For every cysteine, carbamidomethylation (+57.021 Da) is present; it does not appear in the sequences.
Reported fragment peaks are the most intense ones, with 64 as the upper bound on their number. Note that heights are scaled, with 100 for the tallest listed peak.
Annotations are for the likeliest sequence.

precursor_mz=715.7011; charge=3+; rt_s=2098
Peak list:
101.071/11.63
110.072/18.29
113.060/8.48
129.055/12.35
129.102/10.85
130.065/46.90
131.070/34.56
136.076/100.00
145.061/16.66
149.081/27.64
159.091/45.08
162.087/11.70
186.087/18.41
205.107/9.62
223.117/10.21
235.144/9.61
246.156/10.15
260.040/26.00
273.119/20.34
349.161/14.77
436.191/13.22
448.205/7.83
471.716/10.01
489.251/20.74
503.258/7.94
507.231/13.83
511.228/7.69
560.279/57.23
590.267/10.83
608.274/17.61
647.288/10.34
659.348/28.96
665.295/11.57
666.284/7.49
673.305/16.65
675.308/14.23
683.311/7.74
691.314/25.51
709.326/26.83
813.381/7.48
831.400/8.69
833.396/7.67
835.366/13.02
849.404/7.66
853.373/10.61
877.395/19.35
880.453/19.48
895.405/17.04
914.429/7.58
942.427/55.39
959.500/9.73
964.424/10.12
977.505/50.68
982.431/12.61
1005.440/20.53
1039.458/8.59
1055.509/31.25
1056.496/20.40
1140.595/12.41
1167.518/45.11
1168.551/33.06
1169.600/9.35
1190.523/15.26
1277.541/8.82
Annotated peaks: 880.453 y8+; 977.505 y9+ +P; 489.251 y9++; 813.381 b7+; 942.427 b8+ +E; 471.716 b8++; 1055.509 b9+ +I; 129.102 y1-H2O+; 959.500 y9-H2O+; 914.429 a8+; 110.072 immonium H
Best match: VANREENEILPPDHLN[Deamidated]GVK - 65%
Measured neutral mass: 2144.081 Da

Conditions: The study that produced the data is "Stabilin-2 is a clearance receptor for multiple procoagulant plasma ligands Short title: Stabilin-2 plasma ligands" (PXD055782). The biological material was derived from Homo sapiens. The sample: material: cultured cells incubated with human plasma; treatment: human plasma and biotin (TurboID proximity labeling); extract: streptavidin pull-down of biotinylated proteins. The proteins had been digested by trypsin. Spectra were acquired by HCD fragmentation; the instrument was Q Exactive.